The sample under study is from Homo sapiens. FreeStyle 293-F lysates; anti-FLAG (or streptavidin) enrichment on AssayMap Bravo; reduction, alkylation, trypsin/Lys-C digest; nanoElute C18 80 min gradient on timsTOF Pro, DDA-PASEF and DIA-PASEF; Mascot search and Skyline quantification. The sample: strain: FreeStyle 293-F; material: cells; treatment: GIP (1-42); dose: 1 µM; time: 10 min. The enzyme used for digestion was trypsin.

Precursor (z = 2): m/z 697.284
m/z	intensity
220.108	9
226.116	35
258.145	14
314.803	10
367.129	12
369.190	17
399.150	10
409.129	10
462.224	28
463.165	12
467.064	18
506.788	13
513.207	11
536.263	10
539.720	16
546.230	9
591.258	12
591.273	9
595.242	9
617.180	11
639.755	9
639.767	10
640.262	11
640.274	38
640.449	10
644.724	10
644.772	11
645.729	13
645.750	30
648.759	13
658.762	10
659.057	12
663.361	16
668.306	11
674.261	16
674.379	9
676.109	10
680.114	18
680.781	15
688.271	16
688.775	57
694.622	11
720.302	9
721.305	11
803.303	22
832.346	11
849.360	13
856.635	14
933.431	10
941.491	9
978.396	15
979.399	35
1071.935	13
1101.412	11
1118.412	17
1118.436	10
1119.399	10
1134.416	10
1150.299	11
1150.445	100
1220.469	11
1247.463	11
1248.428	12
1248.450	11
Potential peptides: {"DKGDEEEEGEEK": "confident"}
Formula: C54H84N14O29
Calculated monoisotopic mass: 1392.5529 Da
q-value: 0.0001
Source protein: Calnexin (CANX, P27824)
Protein's organism: Homo sapiens
Neutral mass: 1392.553 Da
Peak labels:
mz,ion
462.224,y4
591.258,y5
720.302,y6
849.360,y7
978.396,y8
1150.445,y10
639.767,y11 2+
674.261,b6
803.303,b7
1118.412,b10
1247.463,b11
258.145,y2-H2O
226.116,b2-H2O
399.150,b4-NH3
688.271,precursor-H2O 2+
688.775,precursor-NH3 2+